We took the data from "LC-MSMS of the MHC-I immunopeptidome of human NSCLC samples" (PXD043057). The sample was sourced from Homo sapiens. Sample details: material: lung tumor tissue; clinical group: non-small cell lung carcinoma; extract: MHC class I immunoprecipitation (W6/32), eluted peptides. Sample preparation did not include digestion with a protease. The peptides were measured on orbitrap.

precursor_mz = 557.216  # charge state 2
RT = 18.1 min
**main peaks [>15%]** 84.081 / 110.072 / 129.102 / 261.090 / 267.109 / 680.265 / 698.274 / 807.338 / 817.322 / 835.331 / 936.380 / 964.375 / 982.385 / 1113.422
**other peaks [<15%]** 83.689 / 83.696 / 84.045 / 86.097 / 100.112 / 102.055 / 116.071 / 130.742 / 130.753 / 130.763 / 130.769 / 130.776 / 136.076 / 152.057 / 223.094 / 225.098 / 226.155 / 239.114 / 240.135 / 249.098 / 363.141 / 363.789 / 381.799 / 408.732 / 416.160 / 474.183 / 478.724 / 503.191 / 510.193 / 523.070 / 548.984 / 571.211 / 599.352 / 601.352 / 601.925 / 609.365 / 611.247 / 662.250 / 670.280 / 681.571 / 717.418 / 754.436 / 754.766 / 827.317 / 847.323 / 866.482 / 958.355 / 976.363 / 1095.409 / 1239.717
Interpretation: HENETSHEM
Probability: 0.99
Also possible: none
Calculated monoisotopic mass: 1112.4193 Da | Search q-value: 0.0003 | From protein: Protein mono-ADP-ribosyltransferase PARP4 (PARP4, Q9UKK3) | Residues: 1142-1150 | Taxon: Homo sapiens | Precursor neutral mass: 1112.417 Da | Stretches of unproven order: N3-E4
Peak labels:
416.160  y3
503.191  y4
847.323  y7
976.363  y8
267.109  b2
510.193  b4
611.247  b5
698.274  b6
835.331  b7
964.375  b8
261.090  y2-18
958.355  y8-18
249.098  b2-18
363.141  b3-18
680.265  b6-18
817.322  b7-18
474.183  b8-17^2
239.114  a2
670.280  a6
807.338  a7
936.380  a8
1113.422  p
225.098  int. SH
84.045  imm E-18
102.055  imm E
110.072  imm H